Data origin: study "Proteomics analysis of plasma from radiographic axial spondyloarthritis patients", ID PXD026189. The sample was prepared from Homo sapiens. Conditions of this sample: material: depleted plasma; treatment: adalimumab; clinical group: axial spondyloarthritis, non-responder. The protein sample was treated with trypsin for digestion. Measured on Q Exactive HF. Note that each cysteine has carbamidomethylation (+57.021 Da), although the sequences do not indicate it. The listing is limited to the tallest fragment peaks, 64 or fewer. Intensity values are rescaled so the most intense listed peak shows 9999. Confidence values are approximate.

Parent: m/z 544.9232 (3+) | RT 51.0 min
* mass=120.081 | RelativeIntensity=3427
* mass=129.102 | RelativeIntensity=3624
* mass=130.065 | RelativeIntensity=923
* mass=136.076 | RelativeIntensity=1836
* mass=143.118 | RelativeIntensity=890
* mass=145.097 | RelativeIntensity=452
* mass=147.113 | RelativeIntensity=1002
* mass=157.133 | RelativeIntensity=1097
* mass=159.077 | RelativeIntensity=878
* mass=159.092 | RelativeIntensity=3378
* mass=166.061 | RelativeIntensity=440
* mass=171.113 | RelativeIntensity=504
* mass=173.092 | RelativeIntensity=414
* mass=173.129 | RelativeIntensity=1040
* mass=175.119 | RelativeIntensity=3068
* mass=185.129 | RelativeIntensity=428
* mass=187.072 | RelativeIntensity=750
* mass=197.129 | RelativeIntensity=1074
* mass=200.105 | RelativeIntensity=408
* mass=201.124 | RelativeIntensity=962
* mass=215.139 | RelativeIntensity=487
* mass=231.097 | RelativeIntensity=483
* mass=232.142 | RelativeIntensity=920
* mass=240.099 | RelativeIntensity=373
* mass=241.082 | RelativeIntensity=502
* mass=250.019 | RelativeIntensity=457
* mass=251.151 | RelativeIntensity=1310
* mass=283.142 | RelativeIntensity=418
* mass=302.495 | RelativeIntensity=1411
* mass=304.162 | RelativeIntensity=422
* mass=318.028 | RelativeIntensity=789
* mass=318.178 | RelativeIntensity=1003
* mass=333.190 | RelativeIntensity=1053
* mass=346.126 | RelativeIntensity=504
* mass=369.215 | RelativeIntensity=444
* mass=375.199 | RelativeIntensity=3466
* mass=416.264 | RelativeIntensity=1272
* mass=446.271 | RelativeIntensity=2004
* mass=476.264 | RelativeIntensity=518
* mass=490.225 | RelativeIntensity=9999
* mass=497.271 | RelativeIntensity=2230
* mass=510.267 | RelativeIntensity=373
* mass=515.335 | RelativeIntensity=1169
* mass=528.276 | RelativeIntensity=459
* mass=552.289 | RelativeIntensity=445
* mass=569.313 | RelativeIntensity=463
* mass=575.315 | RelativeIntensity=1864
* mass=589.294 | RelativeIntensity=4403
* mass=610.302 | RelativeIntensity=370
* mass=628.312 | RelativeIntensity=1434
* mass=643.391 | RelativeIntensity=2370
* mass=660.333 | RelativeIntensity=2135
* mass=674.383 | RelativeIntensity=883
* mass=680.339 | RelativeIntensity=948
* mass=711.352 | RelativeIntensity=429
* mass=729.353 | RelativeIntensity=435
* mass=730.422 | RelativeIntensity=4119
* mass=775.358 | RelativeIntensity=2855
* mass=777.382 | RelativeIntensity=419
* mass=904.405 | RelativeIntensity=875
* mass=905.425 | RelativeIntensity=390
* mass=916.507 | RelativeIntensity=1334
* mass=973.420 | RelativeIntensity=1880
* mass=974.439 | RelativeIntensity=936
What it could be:
- TPVAQMTEDAVDAER	secure, 99%
PTMs: none
Monoisotopic mass: 1631.7461 Da
Precursor error: +1.0 ppm
Bond coverage: 11 of 14
Taxon: Homo sapiens
Measured neutral mass: 1631.748 Da
Residues the ladder does not order: T1-A4
Labelled peaks:
490.23 y4+
589.29 y5+
375.20 y3+
175.12 y1+
775.36 y7+
497.27 b5+
660.33 y6+
628.31 b6+
904.41 y8+
171.11 a2+
346.13 internal TED
369.22 b4+
729.35 b7+
711.35 b7-H2O+
304.16 y2+
610.30 b6-H2O+